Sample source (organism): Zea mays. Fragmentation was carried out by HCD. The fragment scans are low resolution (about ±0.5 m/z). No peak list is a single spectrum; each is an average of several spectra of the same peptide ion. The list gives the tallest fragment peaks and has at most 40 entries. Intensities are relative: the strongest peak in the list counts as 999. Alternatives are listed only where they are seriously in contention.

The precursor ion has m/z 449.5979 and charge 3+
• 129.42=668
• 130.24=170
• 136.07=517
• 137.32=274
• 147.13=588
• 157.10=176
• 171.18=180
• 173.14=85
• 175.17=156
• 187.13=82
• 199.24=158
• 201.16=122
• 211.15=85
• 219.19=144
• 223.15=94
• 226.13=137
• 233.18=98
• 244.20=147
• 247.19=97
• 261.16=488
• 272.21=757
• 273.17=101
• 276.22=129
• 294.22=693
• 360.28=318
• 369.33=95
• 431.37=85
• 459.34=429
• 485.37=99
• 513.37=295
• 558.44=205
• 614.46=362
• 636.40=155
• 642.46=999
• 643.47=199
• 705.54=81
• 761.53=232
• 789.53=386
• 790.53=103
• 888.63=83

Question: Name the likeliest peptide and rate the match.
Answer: RVLSGEFVVVNK [99%]

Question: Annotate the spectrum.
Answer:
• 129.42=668 none
• 130.24=170 none
• 136.07=517 none
• 137.32=274 none
• 147.13=588 y1+
• 157.10=176 none
• 171.18=180 none
• 173.14=85 none
• 175.17=156 none
• 187.13=82 none
• 199.24=158 none
• 201.16=122 none
• 211.15=85 none
• 219.19=144 none
• 223.15=94 none
• 226.13=137 none
• 233.18=98 none
• 244.20=147 y2-NH3+
• 247.19=97 none
• 261.16=488 y2+
• 272.21=757 none
• 273.17=101 none
• 276.22=129 none
• 294.22=693 none
• 360.28=318 y3+
• 369.33=95 b3+
• 431.37=85 none
• 459.34=429 y4+
• 485.37=99 a5+ or b9-H2O++
• 513.37=295 b5+
• 558.44=205 y5+
• 614.46=362 none
• 636.40=155 none
• 642.46=999 b6+
• 643.47=199 b6+ isotope
• 705.54=81 y6+
• 761.53=232 none
• 789.53=386 b7+
• 790.53=103 b7+ isotope
• 888.63=83 b8+